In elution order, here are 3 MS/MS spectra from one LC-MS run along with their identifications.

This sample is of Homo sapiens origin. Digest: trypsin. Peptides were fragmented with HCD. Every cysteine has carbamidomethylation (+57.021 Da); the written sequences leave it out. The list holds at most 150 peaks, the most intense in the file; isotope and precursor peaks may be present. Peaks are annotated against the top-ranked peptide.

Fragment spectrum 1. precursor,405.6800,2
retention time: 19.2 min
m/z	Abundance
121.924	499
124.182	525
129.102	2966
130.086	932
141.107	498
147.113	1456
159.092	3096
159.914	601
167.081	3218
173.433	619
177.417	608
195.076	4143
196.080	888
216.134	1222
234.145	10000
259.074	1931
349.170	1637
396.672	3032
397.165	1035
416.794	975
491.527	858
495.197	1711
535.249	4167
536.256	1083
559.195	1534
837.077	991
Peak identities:
| m/z | ion |
|---|---|
| 147.113 | y1 |
| 234.145 | y2 |
| 349.170 | y3 |
| 535.249 | y4 |
| 129.102 | y1-H2O |
| 130.086 | y1-NH3 |
| 216.134 | y2-H2O |
| 259.074 | b2-NH3 |
| 559.195 | b4-H2O |
| 396.672 | precursor-H2O 2+ |
| 397.165 | precursor-NH3 2+ |
| 159.092 | Imm-W |
| 536.256 | y4 iso1 |
Putative IDs: {"QM(+15.99)WDSK": 0.90}

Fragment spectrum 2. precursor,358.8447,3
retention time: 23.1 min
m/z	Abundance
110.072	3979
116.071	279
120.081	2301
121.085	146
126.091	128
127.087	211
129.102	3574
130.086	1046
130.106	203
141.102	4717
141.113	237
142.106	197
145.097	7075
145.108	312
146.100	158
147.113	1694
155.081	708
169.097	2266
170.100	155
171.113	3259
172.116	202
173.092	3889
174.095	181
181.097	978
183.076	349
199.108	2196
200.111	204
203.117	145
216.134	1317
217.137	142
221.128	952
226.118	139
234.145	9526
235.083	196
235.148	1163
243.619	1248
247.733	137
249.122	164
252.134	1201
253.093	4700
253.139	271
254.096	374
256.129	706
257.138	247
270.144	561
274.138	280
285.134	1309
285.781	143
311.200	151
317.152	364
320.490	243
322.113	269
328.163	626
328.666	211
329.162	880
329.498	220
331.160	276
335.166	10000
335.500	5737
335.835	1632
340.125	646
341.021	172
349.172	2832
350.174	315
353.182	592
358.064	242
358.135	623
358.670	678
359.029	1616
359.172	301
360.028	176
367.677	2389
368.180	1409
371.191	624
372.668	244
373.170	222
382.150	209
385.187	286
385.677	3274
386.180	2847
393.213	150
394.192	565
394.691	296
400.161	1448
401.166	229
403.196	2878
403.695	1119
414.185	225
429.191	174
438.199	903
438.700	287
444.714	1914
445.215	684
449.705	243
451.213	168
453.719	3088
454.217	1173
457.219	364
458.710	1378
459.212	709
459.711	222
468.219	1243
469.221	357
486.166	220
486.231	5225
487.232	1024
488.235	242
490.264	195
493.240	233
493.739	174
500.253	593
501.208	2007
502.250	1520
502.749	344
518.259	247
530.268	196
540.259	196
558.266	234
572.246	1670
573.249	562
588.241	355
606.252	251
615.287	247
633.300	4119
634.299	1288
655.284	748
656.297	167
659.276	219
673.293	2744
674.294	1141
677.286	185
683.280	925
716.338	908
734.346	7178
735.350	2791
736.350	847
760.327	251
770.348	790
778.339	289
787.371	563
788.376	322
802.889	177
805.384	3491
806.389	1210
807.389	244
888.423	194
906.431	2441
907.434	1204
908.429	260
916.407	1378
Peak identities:
| m/z | ion |
|---|---|
| 147.113 | y1 |
| 234.145 | y2 |
| 349.172 | y3 |
| 486.231 | y4 |
| 243.619 | y4 2+ |
| 633.300 | y5 |
| 317.152 | y5 2+ |
| 734.346 | y6 |
| 367.677 | y6 2+ |
| 805.384 | y7 |
| 403.196 | y7 2+ |
| 906.431 | y8 |
| 453.719 | y8 2+ |
| 502.250 | y9 2+ |
| 335.166 | y9 3+ |
| 169.097 | b2 |
| 270.144 | b3 |
| 129.102 | y1-H2O |
| 130.086 | y1-NH3 |
| 216.134 | y2-H2O |
| 331.160 | y3-H2O |
| 468.219 | y4-H2O |
| 615.287 | y5-H2O |
| 716.338 | y6-H2O |
| 787.371 | y7-H2O |
| 394.192 | y7-H2O 2+ |
| 888.423 | y8-H2O |
| 444.714 | y8-H2O 2+ |
| 493.240 | y9-H2O 2+ |
| 252.134 | b3-H2O |
| 141.102 | a2 |
| 145.097 | internal-TA-CO |
| 155.081 | internal-TA-H2O |
| 171.113 | internal-PT-CO |
| 173.092 | internal-TA |
| 181.097 | internal-PT-H2O |
| 199.108 | internal-PT |
| 221.128 | internal-TF-CO |
| 249.122 | internal-TF |
| 253.093 | internal-HD |
| 256.129 | internal-TAT-H2O |
| 257.138 | internal-FH-CO |
| 274.138 | internal-TAT |
| 285.134 | internal-FH |
| 322.113 | internal-HDS-H2O |
| 340.125 | internal-HDS |
| 371.191 | internal-PTAT |
| 386.180 | internal-TFH |
| 400.161 | internal-FHD |
| 457.219 | internal-ATFH |
| 501.208 | internal-TFHD |
| 518.259 | internal-PTATF |
| 110.072 | Imm-H |
| 120.081 | Imm-F |
| 121.085 | Imm-F iso1 |
| 130.106 | y1-H2O iso1 |
| 142.106 | a2 iso1 |
| 146.100 | internal-TA-CO iso1 |
| 170.100 | b2 iso1 |
| 172.116 | internal-PT-CO iso1 |
| 174.095 | internal-TA iso1 |
| 200.111 | internal-PT iso1 |
| 217.137 | y2-H2O iso1 |
| 235.148 | y2 iso1 |
| 253.139 | b3-H2O iso1 |
| 254.096 | internal-HD iso1 |
| 335.500 | y9 3+ iso1 |
| 335.835 | y9 3+ iso2 |
| 350.174 | y3 iso1 |
| 368.180 | y6 2+ iso1 |
| 394.691 | y7-H2O 2+ iso1 |
| 401.166 | internal-FHD iso1 |
| 403.695 | y7 2+ iso1 |
| 445.215 | y8-H2O 2+ iso1 |
| 454.217 | y8 2+ iso1 |
| 469.221 | y4-H2O iso1 |
| 487.232 | y4 iso1 |
| 488.235 | y4 iso2 |
| 493.739 | y9-H2O 2+ iso1 |
| 502.749 | y9 2+ iso1 |
| 634.299 | y5 iso1 |
| 735.350 | y6 iso1 |
| 736.350 | y6 iso2 |
| 788.376 | y7-H2O iso1 |
| 806.389 | y7 iso1 |
| 807.389 | y7 iso2 |
| 907.434 | y8 iso1 |
Putative IDs: {"APTATFHDSK": 0.99}

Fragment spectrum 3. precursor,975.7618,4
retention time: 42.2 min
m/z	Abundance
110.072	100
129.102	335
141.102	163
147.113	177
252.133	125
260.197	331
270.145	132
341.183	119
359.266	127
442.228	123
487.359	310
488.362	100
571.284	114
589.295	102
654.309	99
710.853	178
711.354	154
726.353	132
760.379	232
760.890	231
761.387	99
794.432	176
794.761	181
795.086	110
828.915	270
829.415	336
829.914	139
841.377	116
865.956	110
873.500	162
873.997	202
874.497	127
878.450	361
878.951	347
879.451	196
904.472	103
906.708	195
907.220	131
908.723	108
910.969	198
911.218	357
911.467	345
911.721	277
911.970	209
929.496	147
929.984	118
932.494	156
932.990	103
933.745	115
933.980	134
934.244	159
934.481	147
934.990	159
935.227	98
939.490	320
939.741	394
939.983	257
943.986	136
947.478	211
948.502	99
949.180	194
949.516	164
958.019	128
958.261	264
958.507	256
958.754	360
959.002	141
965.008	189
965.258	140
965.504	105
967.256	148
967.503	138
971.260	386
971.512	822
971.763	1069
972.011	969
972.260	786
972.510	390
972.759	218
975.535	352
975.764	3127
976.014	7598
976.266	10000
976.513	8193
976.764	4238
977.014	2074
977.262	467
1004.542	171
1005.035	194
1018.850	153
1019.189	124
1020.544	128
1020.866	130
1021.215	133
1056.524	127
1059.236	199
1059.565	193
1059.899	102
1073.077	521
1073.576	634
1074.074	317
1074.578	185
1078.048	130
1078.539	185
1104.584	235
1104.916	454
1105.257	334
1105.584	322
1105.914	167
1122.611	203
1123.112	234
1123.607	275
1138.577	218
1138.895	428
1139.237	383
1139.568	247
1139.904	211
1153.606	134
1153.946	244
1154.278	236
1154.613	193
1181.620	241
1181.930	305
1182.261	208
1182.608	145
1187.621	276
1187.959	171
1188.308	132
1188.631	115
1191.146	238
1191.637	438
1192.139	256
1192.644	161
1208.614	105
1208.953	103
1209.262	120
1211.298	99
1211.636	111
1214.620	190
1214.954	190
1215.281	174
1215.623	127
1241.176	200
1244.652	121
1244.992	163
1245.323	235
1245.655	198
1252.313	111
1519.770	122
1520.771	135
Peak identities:
| m/z | ion |
|---|---|
| 147.113 | y1 |
| 260.197 | y2 |
| 359.266 | y3 |
| 487.359 | y4 |
| 873.500 | y16 2+ |
| 1004.542 | y18 2+ |
| 1073.077 | y19 2+ |
| 1122.611 | y20 2+ |
| 1191.146 | y21 2+ |
| 794.432 | y21 3+ |
| 1020.544 | y27 3+ |
| 1104.584 | y29 3+ |
| 1153.606 | y30 3+ |
| 1244.652 | y33 3+ |
| 933.745 | y33 4+ |
| 270.145 | b3 |
| 341.183 | b4 |
| 442.228 | b5 |
| 589.295 | b6 |
| 726.353 | b7 |
| 841.377 | b8 |
| 1056.524 | b10 |
| 654.309 | b12 2+ |
| 710.853 | b13 2+ |
| 1519.770 | b14 |
| 760.379 | b14 2+ |
| 828.915 | b15 2+ |
| 878.450 | b16 2+ |
| 1138.577 | b31 3+ |
| 129.102 | y1-H2O |
| 252.133 | b3-H2O |
| 571.284 | b6-H2O |
| 141.102 | a2 |
| 971.260 | precursor-H2O 4+ |
| 971.512 | precursor-NH3 4+ |
| 975.764 | precursor 4+ |
| 110.072 | Imm-H |
| 488.362 | y4 iso1 |
| 711.354 | b13 2+ iso1 |
| 794.761 | y21 3+ iso1 |
| 829.415 | b15 2+ iso1 |
| 829.914 | b15 2+ iso2 |
| 873.997 | y16 2+ iso1 |
| 874.497 | y16 2+ iso2 |
| 878.951 | b16 2+ iso1 |
| 879.451 | b16 2+ iso2 |
| 971.763 | precursor-NH3 4+ iso1 |
| 972.011 | precursor-NH3 4+ iso2 |
| 972.260 | precursor-NH3 4+ iso3 |
| 976.014 | precursor 4+ iso1 |
| 976.266 | precursor 4+ iso2 |
| 976.513 | precursor 4+ iso3 |
| 1005.035 | y18 2+ iso1 |
| 1073.576 | y19 2+ iso1 |
| 1074.074 | y19 2+ iso2 |
| 1074.578 | y19 2+ iso3 |
| 1104.916 | y29 3+ iso1 |
| 1105.257 | y29 3+ iso2 |
| 1105.584 | y29 3+ iso3 |
| 1123.112 | y20 2+ iso1 |
| 1123.607 | y20 2+ iso2 |
| 1153.946 | y30 3+ iso1 |
| 1154.278 | y30 3+ iso2 |
| 1154.613 | y30 3+ iso3 |
| 1244.992 | y33 3+ iso1 |
| 1245.323 | y33 3+ iso2 |
| 1245.655 | y33 3+ iso3 |
| 1520.771 | b14 iso1 |
Putative IDs: {"APTATFHDSKHNIVHVHFDATRGWLLTSGTDKVIK": 0.95}